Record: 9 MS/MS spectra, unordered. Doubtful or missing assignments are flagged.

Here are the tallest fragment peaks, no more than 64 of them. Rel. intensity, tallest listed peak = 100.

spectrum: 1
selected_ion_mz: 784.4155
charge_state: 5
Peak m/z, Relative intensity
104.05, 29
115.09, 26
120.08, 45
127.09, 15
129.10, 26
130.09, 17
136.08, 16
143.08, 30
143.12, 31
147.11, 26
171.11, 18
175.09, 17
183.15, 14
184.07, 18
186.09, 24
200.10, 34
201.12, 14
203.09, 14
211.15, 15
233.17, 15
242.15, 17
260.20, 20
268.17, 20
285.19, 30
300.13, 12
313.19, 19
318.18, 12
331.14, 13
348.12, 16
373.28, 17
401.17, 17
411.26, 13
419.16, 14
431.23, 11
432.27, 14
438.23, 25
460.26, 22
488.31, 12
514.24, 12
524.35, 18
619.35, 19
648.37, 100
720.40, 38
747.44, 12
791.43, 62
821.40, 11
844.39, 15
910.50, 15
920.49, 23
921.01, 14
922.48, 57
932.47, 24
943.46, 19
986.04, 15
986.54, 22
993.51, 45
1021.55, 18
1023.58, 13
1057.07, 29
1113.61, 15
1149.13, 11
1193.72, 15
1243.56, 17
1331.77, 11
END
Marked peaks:
| m/z | ion |
|---|---|
| 147.11 | y1 +K |
| 438.23 | y4 +GYA |
| 648.37 | y6 +PL |
| 747.44 | y7 +V |
| 910.50 | y8 +Y |
| 1023.58 | y9 +I |
| 986.04 | y18(2+) |
| 1021.55 | y19(2+) +A |
| 1057.07 | y20(2+) +A |
| 1113.61 | y21(2+) +I |
| 1149.13 | y22(2+) +A |
| 143.08 | b2 +AA |
| 200.10 | b3 +G |
| 313.19 | b4 +L |
| 460.26 | b5 +F |
| 129.10 | y1-H2O |
| 130.09 | y1-NH3 |
| 201.12 | y2-NH3 |
| 115.09 | a2 |
| 285.19 | a4 |
| 242.15 | internal AGL |
| 268.17 | internal PLG |
| 300.13 | internal GGGQ |
| 318.18 | internal GLF |
| 431.23 | internal PLGY |
| 104.05 | imm(M) |
| 120.08 | imm(F) |
| 136.08 | imm(Y) |
| 986.54 | y18(2+) isotope |
Suggested sequence: AAGLFISTAGLGGGQESTAIAAMSTLAHHGIIYVPLGYAK selected as M+3
Reliability: fairly confident
Next best: AAGLFISTAGLGGGQ[Deamidated]ESTAIAAMSTLAHHGIIYVPLGYAK selected as M+2, doubtful
The 1 Da shift has two readings: isotope or deamidation.

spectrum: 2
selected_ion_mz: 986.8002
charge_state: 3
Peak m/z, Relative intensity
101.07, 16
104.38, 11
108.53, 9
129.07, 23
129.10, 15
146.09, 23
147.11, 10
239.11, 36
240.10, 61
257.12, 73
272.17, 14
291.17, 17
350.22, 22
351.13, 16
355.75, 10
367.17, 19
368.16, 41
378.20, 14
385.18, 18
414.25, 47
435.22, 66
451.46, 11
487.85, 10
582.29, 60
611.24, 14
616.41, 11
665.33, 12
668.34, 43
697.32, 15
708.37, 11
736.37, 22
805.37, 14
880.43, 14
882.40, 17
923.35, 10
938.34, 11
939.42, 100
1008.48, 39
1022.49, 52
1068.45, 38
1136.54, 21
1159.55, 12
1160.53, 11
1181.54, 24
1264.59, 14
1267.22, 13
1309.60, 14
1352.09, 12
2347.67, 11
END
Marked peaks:
| m/z | ion |
|---|---|
| 147.11 | y1 +K |
| 291.17 | y3 +GS |
| 378.20 | y4 +S |
| 435.22 | y5 +G |
| 582.29 | y6 +F |
| 697.32 | y7 +D |
| 882.40 | y9 +GQ |
| 939.42 | y10 +G |
| 1068.45 | y11 +E |
| 1181.54 | y12 +L |
| 1309.60 | y13 +Q |
| 350.22 | b3 +VIH |
| 665.33 | b8 |
| 736.37 | b9 +A |
| 880.43 | b11 +SG |
| 1008.48 | b12 +Q |
| 1136.54 | b13 +Q |
| 1264.59 | b14 +Q |
| 129.10 | y1-H2O |
| 129.07 | internal GA |
| 257.12 | internal QQ |
| 385.18 | internal QQQ |
| 101.07 | imm(Q) |
Suggested sequence: VIHGSGGGASGQQQQQQQLEGGQDFGSGSK selected as M+1
Reliability: fairly confident

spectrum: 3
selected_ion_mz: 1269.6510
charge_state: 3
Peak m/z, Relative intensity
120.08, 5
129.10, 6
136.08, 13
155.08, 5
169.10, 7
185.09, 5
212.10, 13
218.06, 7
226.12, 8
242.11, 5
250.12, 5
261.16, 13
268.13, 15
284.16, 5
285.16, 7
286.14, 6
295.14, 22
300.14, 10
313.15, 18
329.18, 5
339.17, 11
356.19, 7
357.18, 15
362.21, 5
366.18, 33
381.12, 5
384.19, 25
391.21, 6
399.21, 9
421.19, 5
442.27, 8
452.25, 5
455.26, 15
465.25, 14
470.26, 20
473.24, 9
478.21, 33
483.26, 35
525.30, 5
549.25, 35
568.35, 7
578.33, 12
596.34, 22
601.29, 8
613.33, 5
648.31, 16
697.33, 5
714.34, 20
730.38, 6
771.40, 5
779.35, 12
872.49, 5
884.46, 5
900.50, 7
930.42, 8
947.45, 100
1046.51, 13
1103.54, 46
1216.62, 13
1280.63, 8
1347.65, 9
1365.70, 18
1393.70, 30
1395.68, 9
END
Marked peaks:
| m/z | ion |
|---|---|
| 261.16 | y2 +NK |
| 421.19 | y3 +C[Carbamidomethyl] |
| 478.21 | y4 +G |
| 549.25 | y5 +A |
| 648.31 | y6 +V |
| 779.35 | y7 +M |
| 947.45 | y9 +PA |
| 1046.51 | y10 +V |
| 1103.54 | y11 +G |
| 1216.62 | y12 +L |
| 1347.65 | y13 +M |
| 391.21 | b3 +FSR |
| 730.38 | b6 +PIE |
| 900.50 | b8 +AV |
| 1393.70 | b12 |
| 129.10 | y1-H2O |
| 930.42 | y9-NH3 |
| 1365.70 | a12 |
| 155.08 | internal PG |
| 169.10 | internal PA |
| 185.09 | internal PS |
| 212.10 | internal PGG |
| 218.06 | internal GC[Carbamidomethyl] |
| 268.13 | internal PST-H2O |
| 286.14 | internal PST |
| 300.14 | internal PAM |
| 313.15 | internal PGGT |
| 329.18 | internal GTAV |
| 357.18 | internal EAVG |
| 381.12 | internal GC[Carbamidomethyl]Y |
| 384.19 | internal PGGTA |
| 399.21 | internal VPAM |
| 470.26 | internal PSTAL |
| 483.26 | internal PGGTAV |
| 120.08 | imm(F) |
| 136.08 | imm(Y) |
Suggested sequence: FSRPIEAVGC[Carbamidomethyl]YIPGGTAVLPSTALMLGVPAMVAGC[Carbamidomethyl]NK selected as M+2
Reliability: fairly confident

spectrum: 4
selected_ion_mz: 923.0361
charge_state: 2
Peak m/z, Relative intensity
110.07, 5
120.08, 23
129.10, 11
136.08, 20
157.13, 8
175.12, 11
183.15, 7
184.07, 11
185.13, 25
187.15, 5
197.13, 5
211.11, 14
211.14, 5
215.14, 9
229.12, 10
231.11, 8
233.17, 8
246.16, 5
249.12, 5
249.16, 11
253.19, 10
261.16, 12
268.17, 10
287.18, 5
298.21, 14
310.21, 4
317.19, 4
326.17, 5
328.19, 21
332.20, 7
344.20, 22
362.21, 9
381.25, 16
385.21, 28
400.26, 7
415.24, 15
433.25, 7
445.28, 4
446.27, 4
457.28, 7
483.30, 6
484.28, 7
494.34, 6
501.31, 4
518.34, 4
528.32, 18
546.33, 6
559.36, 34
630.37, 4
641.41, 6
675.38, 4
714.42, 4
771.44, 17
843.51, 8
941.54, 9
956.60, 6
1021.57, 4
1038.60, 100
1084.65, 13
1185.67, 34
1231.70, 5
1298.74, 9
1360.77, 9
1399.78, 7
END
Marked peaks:
| m/z | ion |
|---|---|
| 175.12 | y1 +R |
| 446.27 | y4 +LTG |
| 559.36 | y5 +L |
| 771.44 | y7 +PD |
| 941.54 | y9 +GL |
| 1038.60 | y10 +P |
| 1185.67 | y11 +F |
| 1298.74 | y12 +L |
| 185.13 | b2 +LA |
| 298.21 | b3 +L |
| 445.28 | b4 +F |
| 546.33 | b5 +T |
| 1021.57 | y10-NH3 |
| 528.32 | b5-H2O |
| 641.41 | b6-H2O |
| 157.13 | a2 |
| 518.34 | a5 |
| 183.15 | internal LP-CO |
| 187.15 | internal TL-CO |
| 197.13 | internal TL-H2O |
| 211.14 | internal LP |
| 215.14 | internal TL |
| 229.12 | internal DL |
| 231.11 | internal FT-H2O |
| 233.17 | internal LF-CO |
| 249.12 | internal FT |
| 261.16 | internal LF |
| 268.17 | internal PGL |
| 326.17 | internal LPD |
| 332.20 | internal ALF |
| 344.20 | internal LFT-H2O |
| 362.21 | internal LFT |
| 415.24 | internal LFPG |
| 433.25 | internal ALFT |
| 120.08 | imm(F) |
Suggested sequence: LALFTLFPGLPDLLTGR selected as M+1
Reliability: confident

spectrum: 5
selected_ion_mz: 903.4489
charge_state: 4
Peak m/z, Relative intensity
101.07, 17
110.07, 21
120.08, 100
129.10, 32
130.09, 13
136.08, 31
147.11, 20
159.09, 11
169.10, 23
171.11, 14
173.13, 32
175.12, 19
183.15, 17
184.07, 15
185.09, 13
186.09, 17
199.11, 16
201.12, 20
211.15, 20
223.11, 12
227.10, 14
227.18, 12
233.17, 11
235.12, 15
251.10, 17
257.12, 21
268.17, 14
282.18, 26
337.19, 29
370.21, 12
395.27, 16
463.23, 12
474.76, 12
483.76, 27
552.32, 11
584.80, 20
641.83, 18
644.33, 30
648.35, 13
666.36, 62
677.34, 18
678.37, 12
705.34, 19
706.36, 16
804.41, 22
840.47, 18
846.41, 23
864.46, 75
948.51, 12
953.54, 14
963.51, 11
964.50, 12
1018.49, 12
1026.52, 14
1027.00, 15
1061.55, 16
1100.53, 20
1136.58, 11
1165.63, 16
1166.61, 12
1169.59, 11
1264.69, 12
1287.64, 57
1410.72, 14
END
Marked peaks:
| m/z | ion |
|---|---|
| 147.11 | y1 +K |
| 666.36 | y6 |
| 864.46 | y8 +PT |
| 1165.63 | y11 +TTV |
| 1264.69 | y12 +V |
| 483.76 | b8(2+) |
| 584.80 | b10(2+) +MA |
| 641.83 | b11(2+) +N |
| 677.34 | b12(2+) +A |
| 1410.72 | b13 +G |
| 1027.00 | b20(2+) |
| 1100.53 | b21(2+) +F |
| 129.10 | y1-H2O |
| 130.09 | y1-NH3 |
| 648.35 | y6-H2O |
| 948.51 | b8-H2O |
| 474.76 | b8-H2O(2+) |
| 257.12 | internal ANA |
| 463.23 | internal PHLD |
| 101.07 | imm(Q) |
| 110.07 | imm(H) |
| 120.08 | imm(F) |
Suggested sequence: HDRPFLLSMANAGPGTN[Deamidated]GSQFFVTTVPTPHLDGK
Reliability: fairly confident

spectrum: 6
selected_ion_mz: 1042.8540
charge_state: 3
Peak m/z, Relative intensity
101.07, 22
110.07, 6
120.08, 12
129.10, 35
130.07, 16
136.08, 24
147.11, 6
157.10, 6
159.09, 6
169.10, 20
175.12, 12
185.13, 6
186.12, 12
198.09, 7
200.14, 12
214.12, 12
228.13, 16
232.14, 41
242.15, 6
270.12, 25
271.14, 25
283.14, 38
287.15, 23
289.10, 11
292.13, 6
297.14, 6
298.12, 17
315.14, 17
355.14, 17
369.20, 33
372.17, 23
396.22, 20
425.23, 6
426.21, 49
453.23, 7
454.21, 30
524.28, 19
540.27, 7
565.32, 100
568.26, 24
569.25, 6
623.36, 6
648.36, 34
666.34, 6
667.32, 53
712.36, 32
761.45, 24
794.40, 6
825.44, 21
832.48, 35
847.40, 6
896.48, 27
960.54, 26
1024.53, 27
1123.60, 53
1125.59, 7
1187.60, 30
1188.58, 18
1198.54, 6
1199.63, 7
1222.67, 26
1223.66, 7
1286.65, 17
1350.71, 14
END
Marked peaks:
| m/z | ion |
|---|---|
| 175.12 | y1 +R |
| 232.14 | y2 +G |
| 369.20 | y3 +H |
| 565.32 | y5 +PV |
| 712.36 | y6 +M[Oxidation] |
| 825.44 | y7 +I |
| 896.48 | y8 +A |
| 1024.53 | y9 +Q |
| 1187.60 | y10 +Y |
| 315.14 | b2 +QW |
| 372.17 | b3 +G |
| 648.36 | y6-CH4SO |
| 832.48 | y8-CH4SO |
| 960.54 | y9-CH4SO |
| 1123.60 | y10-CH4SO |
| 1222.67 | y11-CH4SO |
| 297.14 | b2-H2O |
| 298.12 | b2-NH3 |
| 355.14 | b3-NH3 |
| 453.23 | b4-H2O |
| 454.21 | b4-NH3 |
| 568.26 | b5-NH3 |
| 666.34 | b6-H2O |
| 667.32 | b6-NH3 |
| 794.40 | b7-H2O |
| 101.07 | a1 |
| 287.15 | a2 |
| 129.10 | internal GV-CO |
| 157.10 | internal GV |
| 169.10 | internal PA |
| 185.13 | internal AI |
| 186.12 | internal VN-CO |
| 200.14 | internal VQ-CO |
| 214.12 | internal VN |
| 228.13 | internal VQ |
| 242.15 | internal LQ |
| 271.14 | internal GVN |
| 283.14 | internal PAN |
| 289.10 | internal QC[Carbamidomethyl] |
| 292.13 | internal YQ |
| 396.22 | internal PANL |
| 524.28 | internal PANLQ |
| 110.07 | imm(H) |
| 136.08 | imm(Y) |
| 159.09 | imm(W) |
Suggested sequence: QWGVNVQC[Carbamidomethyl]LSGSPANLQVYQAIM[Oxidation]PVHGR selected as M+1
Reliability: fairly confident
Next best: QWGVNVQC[Carbamidomethyl]LSGSPAN[Deamidated]LQVYQAIM[Oxidation]PVHGR, doubtful
The 1 Da shift has two readings: isotope or deamidation.

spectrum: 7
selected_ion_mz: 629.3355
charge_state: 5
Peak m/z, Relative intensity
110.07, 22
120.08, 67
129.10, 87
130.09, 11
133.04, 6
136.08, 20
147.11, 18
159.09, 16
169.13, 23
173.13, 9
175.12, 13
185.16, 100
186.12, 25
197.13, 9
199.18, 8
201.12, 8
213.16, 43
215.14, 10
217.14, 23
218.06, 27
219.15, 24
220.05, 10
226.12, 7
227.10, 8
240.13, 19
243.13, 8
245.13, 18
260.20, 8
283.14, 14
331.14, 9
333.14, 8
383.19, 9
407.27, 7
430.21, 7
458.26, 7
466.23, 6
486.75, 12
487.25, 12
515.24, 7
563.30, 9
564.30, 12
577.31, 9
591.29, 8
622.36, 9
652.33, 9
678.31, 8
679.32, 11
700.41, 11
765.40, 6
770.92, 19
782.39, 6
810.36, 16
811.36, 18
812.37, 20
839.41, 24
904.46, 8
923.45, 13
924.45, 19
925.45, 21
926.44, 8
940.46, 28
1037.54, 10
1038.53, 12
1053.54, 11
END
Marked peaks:
| m/z | ion |
|---|---|
| 147.11 | y1 +K |
| 260.20 | y2 +L |
| 407.27 | y3 +F |
| 622.36 | y5 +NT |
| 782.39 | y6 +C[Carbamidomethyl] |
| 839.41 | y7 +G |
| 940.46 | y8 +T |
| 1053.54 | y9 +L |
| 213.16 | b2 +VI |
| 129.10 | y1-H2O |
| 130.09 | y1-NH3 |
| 185.16 | a2 |
| 383.19 | internal PGID |
| 591.29 | internal PGIDAH |
| 110.07 | imm(H) |
| 120.08 | imm(F) |
| 133.04 | imm(C(cam)) |
Suggested sequence: VIVFDGKPGIDAHANKPESLLTGC[Carbamidomethyl]NTFLK selected as M+1
Reliability: fairly confident
Next best: VIVFDGKPGIDAHAN[Deamidated]KPESLLTGC[Carbamidomethyl]NTFLK, doubtful
The 1 Da shift has two readings: isotope or deamidation.

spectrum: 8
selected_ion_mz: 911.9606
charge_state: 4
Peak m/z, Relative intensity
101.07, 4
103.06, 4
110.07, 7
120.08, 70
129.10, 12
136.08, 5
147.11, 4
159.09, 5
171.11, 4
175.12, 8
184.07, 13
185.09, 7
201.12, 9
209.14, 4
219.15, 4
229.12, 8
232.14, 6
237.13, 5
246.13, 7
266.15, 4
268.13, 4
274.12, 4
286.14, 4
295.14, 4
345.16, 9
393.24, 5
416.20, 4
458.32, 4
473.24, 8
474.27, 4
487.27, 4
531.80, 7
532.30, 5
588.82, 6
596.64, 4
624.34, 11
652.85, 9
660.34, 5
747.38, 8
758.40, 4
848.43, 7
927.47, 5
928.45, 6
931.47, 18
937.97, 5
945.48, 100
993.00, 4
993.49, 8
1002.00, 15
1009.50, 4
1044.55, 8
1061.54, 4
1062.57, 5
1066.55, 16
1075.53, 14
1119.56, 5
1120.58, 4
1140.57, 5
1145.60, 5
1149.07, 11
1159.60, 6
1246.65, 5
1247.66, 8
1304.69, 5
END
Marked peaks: no ion series assigned
Suggested sequence: no peptide assigned

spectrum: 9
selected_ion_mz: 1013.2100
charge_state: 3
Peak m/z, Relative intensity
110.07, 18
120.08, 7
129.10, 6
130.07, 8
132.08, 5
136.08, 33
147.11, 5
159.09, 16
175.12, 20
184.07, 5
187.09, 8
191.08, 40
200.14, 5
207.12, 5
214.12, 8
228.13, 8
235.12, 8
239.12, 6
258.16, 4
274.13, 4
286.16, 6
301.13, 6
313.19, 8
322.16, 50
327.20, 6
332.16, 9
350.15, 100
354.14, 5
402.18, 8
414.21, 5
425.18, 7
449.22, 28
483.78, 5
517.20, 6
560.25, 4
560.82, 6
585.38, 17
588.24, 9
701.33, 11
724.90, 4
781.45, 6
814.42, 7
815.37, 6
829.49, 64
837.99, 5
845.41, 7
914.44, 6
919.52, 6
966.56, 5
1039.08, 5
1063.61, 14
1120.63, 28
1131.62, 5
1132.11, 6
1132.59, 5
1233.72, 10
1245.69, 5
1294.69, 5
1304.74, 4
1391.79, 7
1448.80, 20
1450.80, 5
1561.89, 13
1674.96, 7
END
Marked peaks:
| m/z | ion |
|---|---|
| 175.12 | y1 +R |
| 585.38 | y5 |
| 829.49 | y7 +PF |
| 966.56 | y8 +H |
| 483.78 | y8(2+) |
| 1063.61 | y9 +P |
| 1120.63 | y10 +G |
| 560.82 | y10(2+) |
| 1233.72 | y11 +I |
| 1304.74 | y12 +A |
| 1391.79 | y13 +S |
| 1448.80 | y14 +G |
| 724.90 | y14(2+) |
| 1561.89 | y15 +I |
| 781.45 | y15(2+) |
| 1674.96 | y16 +I |
| 837.99 | y16(2+) |
| 919.52 | y17(2+) +Y |
| 1131.62 | y21(2+) |
| 1294.69 | y24(2+) +VNL |
| 350.15 | b2 +YW |
| 449.22 | b3 +V |
| 814.42 | b14-H2O(2+) |
| 322.16 | a2 |
| 200.14 | internal NL-CO |
| 207.12 | internal PH-CO |
| 214.12 | internal VN |
| 228.13 | internal NL |
| 235.12 | internal PH |
| 239.12 | internal TH |
| 258.16 | internal WV-CO |
| 286.16 | internal WV |
| 301.13 | internal HY |
| 313.19 | internal VVN |
| 327.20 | internal VNL |
| 354.14 | internal DTH |
| 414.21 | internal HYI |
| 425.18 | internal ADTH |
| 517.20 | internal DTHY |
| 110.07 | imm(H) |
| 120.08 | imm(F) |
| 136.08 | imm(Y) |
| 159.09 | imm(W) |
Suggested sequence: YWVVNLADTHYIIGSAIGPHPFPTIVR selected as M+1
Reliability: fairly confident

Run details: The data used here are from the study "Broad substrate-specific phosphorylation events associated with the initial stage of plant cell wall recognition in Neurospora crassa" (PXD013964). The material is from Neurospora crassa. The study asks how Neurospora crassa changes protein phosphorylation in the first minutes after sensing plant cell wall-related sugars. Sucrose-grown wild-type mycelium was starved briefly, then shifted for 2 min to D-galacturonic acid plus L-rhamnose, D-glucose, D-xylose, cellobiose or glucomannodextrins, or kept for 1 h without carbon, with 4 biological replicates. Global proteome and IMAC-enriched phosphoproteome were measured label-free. The sample: strain: FGSC 2489; genotype: wild type; medium: Vogel's salts, pre-grown on 2% sucrose; treatment: cellobiose; dose: 0.5%; time: 2 minute. Protease for the digest: trypsin. The instrument in this experiment was Q Exactive.